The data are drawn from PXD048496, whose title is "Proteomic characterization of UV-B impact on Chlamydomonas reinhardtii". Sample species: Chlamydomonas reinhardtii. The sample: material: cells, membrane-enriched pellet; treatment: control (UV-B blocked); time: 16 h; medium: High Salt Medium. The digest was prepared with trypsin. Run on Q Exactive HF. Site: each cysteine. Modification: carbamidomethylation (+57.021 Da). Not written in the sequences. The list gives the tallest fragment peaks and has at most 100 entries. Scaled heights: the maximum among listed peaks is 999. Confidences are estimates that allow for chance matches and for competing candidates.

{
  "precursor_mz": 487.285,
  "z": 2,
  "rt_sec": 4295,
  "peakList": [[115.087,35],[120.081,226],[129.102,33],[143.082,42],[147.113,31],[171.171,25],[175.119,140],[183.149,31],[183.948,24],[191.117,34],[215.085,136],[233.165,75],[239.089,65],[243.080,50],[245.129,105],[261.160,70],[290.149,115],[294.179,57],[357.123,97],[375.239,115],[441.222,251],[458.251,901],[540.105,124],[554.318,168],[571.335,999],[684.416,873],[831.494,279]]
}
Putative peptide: AAFLLPWR
Posterior probability: 99%
Modifications: none | Chemical formula: C49H72N12O9 | Calculated mass: 972.5545 Da | Share of listed intensity explained: 79% | Taxon: Chlamydomonas reinhardtii
Marked peaks: 115.09 [a2]; 120.08 [imm. F]; 143.08 [b2]; 175.12 [y1]; 233.17 [internal-FL-CO]; 261.16 [internal-FL]; 290.15 [b3]; 441.22 [y3-NH3]; 458.25 [y3]; 571.34 [y4]; 684.42 [y5]; 831.49 [y6]